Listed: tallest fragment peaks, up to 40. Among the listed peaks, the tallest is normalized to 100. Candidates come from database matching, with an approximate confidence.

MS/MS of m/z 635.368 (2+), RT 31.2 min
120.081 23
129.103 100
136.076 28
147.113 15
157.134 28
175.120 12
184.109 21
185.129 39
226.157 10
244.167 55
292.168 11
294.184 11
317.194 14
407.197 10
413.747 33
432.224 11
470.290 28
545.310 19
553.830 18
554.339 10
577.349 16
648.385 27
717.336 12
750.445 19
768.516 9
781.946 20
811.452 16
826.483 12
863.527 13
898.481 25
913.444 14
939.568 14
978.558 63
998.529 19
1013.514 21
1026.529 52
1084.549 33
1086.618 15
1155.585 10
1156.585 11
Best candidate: YKDITIELFK (good)
Modifications: none
Monoisotopic mass: 1268.7016 Da
Matched intensity: 34%
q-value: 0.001
Protein: L-glutamate gamma-semialdehyde dehydrogenase (C3Y92_01280, A0A4V0YQD7)
Protein positions: 249-258
Precursor neutral mass: 1268.721 Da
Order not fixed by the main ion series: T5-L8
Explained peaks: immonium F = 120.081; y1-H2O = 129.103; immonium Y = 136.076; y1 = 147.113; b2 = 292.168; y2 = 294.184; b3 = 407.197; y9++ = 553.830; y6 = 750.445; y7 = 863.527; y8 = 978.558
Probable co-eluting peptide: LAADSYAFLAAR, charge 2, m/z 634.84; its peaks: y1 = 175.120; b2 = 185.129; y3 = 317.194; y5 = 577.349; y6 = 648.385; y7 = 811.452; y8 = 898.481; y9 = 1013.514; y10 = 1084.549; y11 = 1155.585

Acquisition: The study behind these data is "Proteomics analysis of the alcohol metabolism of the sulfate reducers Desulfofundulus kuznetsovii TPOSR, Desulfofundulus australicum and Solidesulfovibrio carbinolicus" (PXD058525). Conditions of this sample: material: cells; genotype: wild type; treatment: electron donor: methanol; dose: 20 mM; medium: sulfate basal medium with cobalt and vitamin B12; time: mid-exponential phase. The protease here was trypsin. Peptides were fragmented with HCD and the spectra were recorded on Orbitrap Exploris 480.